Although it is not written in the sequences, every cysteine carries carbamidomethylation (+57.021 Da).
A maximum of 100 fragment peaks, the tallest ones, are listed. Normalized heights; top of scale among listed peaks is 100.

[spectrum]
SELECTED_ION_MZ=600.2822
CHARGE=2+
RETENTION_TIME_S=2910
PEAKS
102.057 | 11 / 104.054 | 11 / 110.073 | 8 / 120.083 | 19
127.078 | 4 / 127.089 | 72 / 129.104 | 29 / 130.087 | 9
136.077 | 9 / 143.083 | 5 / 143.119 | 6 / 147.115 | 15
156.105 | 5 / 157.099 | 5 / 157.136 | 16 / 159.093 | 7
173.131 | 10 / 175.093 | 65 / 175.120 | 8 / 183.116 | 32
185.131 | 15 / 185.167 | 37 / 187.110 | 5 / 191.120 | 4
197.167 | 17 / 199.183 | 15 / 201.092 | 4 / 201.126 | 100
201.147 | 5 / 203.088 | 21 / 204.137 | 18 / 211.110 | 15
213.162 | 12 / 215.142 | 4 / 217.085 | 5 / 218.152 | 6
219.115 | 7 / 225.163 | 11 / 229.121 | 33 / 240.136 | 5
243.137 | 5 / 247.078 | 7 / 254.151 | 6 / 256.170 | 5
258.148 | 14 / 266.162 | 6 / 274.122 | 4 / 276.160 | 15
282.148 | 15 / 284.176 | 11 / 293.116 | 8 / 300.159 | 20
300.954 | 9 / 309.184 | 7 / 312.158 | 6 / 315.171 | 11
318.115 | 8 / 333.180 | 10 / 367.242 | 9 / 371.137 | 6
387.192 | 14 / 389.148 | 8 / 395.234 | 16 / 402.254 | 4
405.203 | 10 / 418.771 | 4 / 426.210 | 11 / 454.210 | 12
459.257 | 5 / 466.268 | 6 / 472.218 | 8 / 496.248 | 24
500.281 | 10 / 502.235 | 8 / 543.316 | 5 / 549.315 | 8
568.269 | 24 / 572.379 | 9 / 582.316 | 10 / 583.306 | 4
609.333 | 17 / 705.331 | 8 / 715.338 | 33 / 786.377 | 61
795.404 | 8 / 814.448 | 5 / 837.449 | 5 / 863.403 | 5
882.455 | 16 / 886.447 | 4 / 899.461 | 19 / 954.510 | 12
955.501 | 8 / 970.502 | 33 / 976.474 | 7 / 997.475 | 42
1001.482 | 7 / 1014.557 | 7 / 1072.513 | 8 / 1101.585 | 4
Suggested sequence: AMDSWLYEGK
Assignment confidence: firm, 99%
Formula: C54H78N12O17S; Monoisotopic mass: 1198.5329 Da; Error: +14.1 ppm; Explained intensity: 25%; Cleavages seen: 7 of 9; Precursor neutral mass: 1198.550 Da
Ions assigned: imm E (102.06), imm M (104.05), y1-18 (129.10), y1-17 (130.09), imm Y (136.08), y1 (147.12), imm W (159.09), a2 (175.09), y2-17 (187.11), b2 (203.09), y2 (204.14), y3-18 (315.17), b3 (318.12), y3 (333.18), internal DSW (389.15), y4 (496.25), internal DSWL (502.24), y5 (609.33), y7 (882.46), y8 (997.48)

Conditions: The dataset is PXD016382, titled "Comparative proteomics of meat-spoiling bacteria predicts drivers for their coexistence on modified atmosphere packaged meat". Conditions of this sample: material: bacterial cells; medium: meat simulation medium; time: exponential growth phase. The protease here was trypsin. Instrument: Q Exactive HF-X (fragmentation by HCD).